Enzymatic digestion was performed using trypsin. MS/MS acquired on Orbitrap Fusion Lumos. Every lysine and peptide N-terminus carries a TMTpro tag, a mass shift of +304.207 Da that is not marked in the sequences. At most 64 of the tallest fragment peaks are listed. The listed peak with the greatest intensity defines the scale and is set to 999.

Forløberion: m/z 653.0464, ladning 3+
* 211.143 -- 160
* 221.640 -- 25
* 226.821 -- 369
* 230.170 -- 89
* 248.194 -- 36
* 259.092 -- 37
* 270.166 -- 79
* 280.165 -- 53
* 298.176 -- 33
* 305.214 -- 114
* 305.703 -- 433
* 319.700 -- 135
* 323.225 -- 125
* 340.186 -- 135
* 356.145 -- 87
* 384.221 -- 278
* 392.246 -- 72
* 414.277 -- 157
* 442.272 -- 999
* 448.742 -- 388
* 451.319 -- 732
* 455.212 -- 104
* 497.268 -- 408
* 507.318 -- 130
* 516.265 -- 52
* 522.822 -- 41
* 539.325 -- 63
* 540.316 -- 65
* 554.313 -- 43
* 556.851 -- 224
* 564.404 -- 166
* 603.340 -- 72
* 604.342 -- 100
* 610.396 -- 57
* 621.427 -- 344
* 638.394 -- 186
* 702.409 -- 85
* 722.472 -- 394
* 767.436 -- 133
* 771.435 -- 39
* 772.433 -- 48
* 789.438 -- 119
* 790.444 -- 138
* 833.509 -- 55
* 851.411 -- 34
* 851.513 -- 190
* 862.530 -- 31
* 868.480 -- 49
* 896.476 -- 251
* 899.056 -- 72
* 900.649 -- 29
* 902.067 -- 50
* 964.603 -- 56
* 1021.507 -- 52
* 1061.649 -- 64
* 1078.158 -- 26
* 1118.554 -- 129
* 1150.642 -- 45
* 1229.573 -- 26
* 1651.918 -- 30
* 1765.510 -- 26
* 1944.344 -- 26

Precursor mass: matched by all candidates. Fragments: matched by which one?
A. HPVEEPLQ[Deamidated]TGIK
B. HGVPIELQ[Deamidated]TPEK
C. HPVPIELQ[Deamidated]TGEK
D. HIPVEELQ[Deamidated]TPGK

The answer is A. How many b and y ions does each candidate match? 18 for A, 3 for B, 7 for C and 3 for D.

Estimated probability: 99%
Annotated peaks: 442.272 b1, 451.319 y1, 497.268 b6^2+, 722.472 y4, 448.742 b5^2+, 621.427 y3, 384.221 b4^2+, 896.476 b5, 851.513 y5, 638.394 b3, 564.404 y2, 211.143 internal PL, 414.277 a1, 319.700 b3^2+, 340.186 internal EPL, 767.436 b4, 305.214 tag ion, 455.212 internal PVEE, 356.145 internal EEP, 270.166 b2^2+, 1061.649 y7, 539.325 b2, 610.396 a3, 964.603 y6, 833.509 y5-H2O, 868.480 a5, 259.092 internal EE, 221.640 b1^2+